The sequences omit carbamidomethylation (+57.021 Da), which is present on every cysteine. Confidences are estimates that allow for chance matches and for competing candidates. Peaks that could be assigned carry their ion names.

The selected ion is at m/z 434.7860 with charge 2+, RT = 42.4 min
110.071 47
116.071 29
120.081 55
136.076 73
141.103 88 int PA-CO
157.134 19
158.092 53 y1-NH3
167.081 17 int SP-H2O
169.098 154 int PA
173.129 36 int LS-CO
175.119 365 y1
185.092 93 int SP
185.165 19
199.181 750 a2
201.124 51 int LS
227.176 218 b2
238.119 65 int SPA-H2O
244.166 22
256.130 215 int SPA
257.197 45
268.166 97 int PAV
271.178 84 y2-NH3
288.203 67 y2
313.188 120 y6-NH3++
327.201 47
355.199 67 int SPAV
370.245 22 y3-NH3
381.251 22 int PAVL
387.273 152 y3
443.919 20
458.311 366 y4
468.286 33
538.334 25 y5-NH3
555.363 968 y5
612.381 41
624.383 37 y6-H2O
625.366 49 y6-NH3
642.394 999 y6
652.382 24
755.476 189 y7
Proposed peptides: {"LLSPAVLR": "99%"}
Molecular formula: C40H73N11O10
Calculated mass: 867.5542 Da
Mass error: +3.7 ppm
Bond coverage: 7 of 7
Precursor neutral mass: 867.557 Da

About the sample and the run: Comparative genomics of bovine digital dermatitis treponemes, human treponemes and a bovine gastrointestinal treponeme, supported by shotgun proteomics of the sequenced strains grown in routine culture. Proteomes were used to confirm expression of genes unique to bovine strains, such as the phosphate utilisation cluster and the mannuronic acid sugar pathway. Recorded for this sample: material: cell pellet. The digestion used trypsin. The data come from Q Exactive.